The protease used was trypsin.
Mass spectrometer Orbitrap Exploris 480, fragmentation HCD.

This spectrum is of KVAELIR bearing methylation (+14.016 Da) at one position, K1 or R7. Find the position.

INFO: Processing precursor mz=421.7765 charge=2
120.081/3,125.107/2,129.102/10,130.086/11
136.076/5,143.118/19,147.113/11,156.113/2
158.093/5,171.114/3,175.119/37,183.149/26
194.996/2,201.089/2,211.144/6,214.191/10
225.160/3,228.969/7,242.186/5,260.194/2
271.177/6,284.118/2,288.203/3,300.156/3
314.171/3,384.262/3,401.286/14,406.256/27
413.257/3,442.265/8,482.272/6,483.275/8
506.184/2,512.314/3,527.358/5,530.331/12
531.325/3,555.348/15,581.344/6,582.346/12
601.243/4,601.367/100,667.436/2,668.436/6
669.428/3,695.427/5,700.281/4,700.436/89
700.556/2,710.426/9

Compatible with y1 at 175.119, y5 at 601.367 and y6 at 700.436: K1. Not compatible: R7. The modification is placed on K1, which gives K(me)VAELIR.

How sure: 90%
Assigned peaks: 175.119 y1; 288.203 y2; 401.286 y3; 530.331 y4; 601.367 y5; 700.436 y6; 242.186 b2; 442.265 b4; 555.348 b5; 668.436 b6; 158.093 y1-NH3; 271.177 y2-NH3; 384.262 y3-NH3; 512.314 y4-H2O; 225.160 b2-NH3; 214.191 a2; 527.358 a5; 413.257 p-NH3++; 143.118 internal VA-CO; 171.114 internal VA; 201.089 internal AE; 300.156 internal VAE; 314.171 internal AEL